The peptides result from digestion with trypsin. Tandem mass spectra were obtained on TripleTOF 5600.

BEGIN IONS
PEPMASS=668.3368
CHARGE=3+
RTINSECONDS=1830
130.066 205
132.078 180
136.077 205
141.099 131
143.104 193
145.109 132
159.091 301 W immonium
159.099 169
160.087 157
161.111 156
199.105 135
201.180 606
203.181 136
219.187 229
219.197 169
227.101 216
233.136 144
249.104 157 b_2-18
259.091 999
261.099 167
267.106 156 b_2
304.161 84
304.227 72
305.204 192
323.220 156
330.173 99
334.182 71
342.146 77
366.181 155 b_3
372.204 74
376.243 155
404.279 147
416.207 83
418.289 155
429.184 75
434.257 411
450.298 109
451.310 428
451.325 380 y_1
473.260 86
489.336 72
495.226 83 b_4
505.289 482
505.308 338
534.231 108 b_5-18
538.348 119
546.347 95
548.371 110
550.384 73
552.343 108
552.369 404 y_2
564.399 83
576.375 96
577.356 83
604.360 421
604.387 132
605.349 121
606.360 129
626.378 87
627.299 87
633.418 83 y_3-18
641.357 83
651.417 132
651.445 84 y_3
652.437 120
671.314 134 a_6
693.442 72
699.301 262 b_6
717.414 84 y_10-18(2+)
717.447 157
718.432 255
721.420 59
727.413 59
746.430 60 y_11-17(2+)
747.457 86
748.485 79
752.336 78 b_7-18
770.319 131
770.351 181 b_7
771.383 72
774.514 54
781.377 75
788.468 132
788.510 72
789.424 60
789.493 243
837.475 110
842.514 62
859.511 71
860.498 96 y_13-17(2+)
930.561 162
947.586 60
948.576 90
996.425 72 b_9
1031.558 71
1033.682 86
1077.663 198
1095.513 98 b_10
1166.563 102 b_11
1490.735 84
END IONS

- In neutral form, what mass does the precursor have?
  With 1.00728 as the proton mass, (m/z − 1.00728) × 3 = 2001.989 Da.

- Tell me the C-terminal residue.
  Lysine (K).

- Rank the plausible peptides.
  1. EHVEGFAPEVAWVTK(itraq8) [very high, 99%]